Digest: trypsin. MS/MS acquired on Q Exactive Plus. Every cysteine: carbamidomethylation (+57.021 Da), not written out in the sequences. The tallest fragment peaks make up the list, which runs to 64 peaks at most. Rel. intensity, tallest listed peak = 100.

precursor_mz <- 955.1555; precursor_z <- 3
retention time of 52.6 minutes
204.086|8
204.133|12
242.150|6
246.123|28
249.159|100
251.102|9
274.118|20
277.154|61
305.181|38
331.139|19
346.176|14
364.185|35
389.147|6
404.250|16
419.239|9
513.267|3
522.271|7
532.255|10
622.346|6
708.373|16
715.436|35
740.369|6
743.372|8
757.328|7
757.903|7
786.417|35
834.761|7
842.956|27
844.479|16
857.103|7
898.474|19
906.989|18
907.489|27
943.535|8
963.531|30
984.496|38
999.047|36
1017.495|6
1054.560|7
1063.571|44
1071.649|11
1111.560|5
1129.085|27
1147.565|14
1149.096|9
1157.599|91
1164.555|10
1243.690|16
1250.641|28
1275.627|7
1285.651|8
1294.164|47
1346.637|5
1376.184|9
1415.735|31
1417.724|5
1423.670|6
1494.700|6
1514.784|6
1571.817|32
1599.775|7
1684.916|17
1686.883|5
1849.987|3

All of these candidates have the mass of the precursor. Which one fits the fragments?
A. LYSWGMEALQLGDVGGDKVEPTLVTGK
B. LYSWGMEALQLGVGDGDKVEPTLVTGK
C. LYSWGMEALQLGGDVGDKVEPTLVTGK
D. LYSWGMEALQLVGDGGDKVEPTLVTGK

Answer: B
Number of matched b and y ions: 25 for A, 27 for B, 25 for C and 25 for D.

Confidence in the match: 0.99
Fragment matches:
- y2, 204.133
- int LQ, 242.150
- int SW-CO, 246.123
- a2, 249.159
- int YS, 251.102
- int SW, 274.118
- b2, 277.154
- y3, 305.181
- int SWG, 331.139
- b3-H2O, 346.176
- b3, 364.185
- int GMEA, 389.147
- y4, 404.250
- b4-H2O, 532.255
- y12^2, 622.346
- y14^2, 708.373
- y7, 715.436
- y15^2, 757.903
- y16^2, 786.417
- y17^2, 842.956
- y8, 844.479
- y18-NH3^2, 898.474
- y18^2, 906.989
- y18^2 M+1, 907.489
- y9, 943.535
- y19^2, 963.531
- y20^2, 999.047
- y21-H2O^2, 1054.560
- y21^2, 1063.571
- y10, 1071.649
- y22^2, 1129.085
- y23-NH3^2, 1149.096
- y23^2, 1157.599
- y12, 1243.690
- y24^2, 1250.641
- y25-NH3^2, 1285.651
- y25^2, 1294.164
- y14, 1415.735
- y15, 1514.784
- y16, 1571.817
- y17, 1684.916